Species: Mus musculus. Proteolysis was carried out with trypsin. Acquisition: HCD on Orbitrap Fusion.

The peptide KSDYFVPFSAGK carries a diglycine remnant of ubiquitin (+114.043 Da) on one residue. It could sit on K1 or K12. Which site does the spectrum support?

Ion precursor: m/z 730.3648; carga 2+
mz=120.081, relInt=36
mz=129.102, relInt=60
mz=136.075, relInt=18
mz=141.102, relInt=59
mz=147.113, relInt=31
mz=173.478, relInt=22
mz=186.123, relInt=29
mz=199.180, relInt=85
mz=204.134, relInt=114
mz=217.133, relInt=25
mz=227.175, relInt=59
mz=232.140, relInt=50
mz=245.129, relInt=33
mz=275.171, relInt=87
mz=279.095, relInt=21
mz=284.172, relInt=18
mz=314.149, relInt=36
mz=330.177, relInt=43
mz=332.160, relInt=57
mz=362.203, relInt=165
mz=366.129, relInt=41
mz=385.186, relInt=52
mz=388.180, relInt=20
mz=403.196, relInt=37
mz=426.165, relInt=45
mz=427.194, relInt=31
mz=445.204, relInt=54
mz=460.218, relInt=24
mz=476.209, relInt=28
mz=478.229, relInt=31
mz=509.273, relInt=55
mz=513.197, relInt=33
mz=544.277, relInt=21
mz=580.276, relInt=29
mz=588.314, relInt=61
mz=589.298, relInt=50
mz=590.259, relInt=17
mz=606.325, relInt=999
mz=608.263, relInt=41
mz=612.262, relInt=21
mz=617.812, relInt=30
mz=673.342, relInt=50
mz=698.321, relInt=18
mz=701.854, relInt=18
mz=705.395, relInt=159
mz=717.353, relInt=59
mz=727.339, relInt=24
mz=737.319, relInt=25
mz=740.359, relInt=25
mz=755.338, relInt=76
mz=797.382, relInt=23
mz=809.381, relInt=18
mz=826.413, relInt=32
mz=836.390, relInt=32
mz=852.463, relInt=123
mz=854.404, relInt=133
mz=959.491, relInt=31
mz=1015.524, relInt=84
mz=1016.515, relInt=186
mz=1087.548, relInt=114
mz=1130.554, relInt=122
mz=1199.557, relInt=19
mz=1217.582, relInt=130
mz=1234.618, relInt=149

The modification is located at K1, i.e. K[+114.0429]SDYFVPFSAGK. Putting the modification on K1 matches y(4) at 362.203, y(6) at 606.325 and y(7) at 705.395; putting it on K12 does not.

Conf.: 99%
Labelled peaks:
Imm-F	120.081
y(1)-18	129.102
Imm-Y	136.075
y(1)	147.113
y(2)-18	186.123
y(2)	204.134
int. PF-28	217.133
int. PF	245.129
y(3)	275.171
int. PFS-18	314.149
b(2)	330.177
int. PFS	332.160
y(4)	362.203
int. SDY	366.129
int. PFSA	403.196
int. DYF	426.165
b(3)-18	427.194
b(3)	445.204
int. PFSAG	460.218
y(5)	509.273
int. SDYF	513.197
a(4)	580.276
y(6)-18	588.314
y(6)-17	589.298
b(4)-18	590.259
y(6)	606.325
b(4)	608.263
y(7)	705.395
a(5)	727.339
b(5)-18	737.319
b(5)	755.338
a(6)	826.413
b(6)-18	836.390
y(8)	852.463
b(6)	854.404
y(9)	1015.524
y(10)	1130.554
y(11)	1217.582